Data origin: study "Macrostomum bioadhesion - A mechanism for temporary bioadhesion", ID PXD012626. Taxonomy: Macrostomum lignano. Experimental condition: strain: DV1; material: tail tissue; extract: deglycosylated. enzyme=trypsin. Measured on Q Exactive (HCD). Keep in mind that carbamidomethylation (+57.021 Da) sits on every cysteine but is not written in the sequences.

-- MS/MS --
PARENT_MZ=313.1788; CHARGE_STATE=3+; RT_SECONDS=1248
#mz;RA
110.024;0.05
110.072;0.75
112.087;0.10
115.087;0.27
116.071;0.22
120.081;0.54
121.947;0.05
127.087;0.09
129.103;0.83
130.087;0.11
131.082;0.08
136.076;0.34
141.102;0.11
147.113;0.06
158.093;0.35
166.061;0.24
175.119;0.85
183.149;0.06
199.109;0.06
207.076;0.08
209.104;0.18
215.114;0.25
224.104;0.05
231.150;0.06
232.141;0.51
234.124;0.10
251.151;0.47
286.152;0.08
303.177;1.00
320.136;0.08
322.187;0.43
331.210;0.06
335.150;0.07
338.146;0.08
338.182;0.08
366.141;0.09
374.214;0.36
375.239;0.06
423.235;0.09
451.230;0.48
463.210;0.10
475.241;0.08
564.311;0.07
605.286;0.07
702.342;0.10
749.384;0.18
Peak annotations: 175.119 -> y1 +R; 232.141 -> y2 +G; 303.177 -> y3 +A; 374.214 -> y4 +A; 251.151 -> b2 +IH; 322.187 -> b3 +A; 451.230 -> b4 +E; 564.311 -> b5 +L; 158.093 -> y1-NH3; 215.114 -> y2-NH3; 286.152 -> y3-NH3; 423.235 -> a4; 209.104 -> int HA; 320.136 -> int HAE-H2O; 338.146 -> int HAE; 110.072 -> imm H; 112.087 -> imm R-NH3
Best match: IHAELAAGR (99%)
Modifications: none; Monoisotopic mass: 936.5141 Da; Precursor error: +0.5 ppm; Share of listed intensity explained: 59%; Bond coverage: 7 of 8; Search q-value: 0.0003; Observed mass: 936.515 Da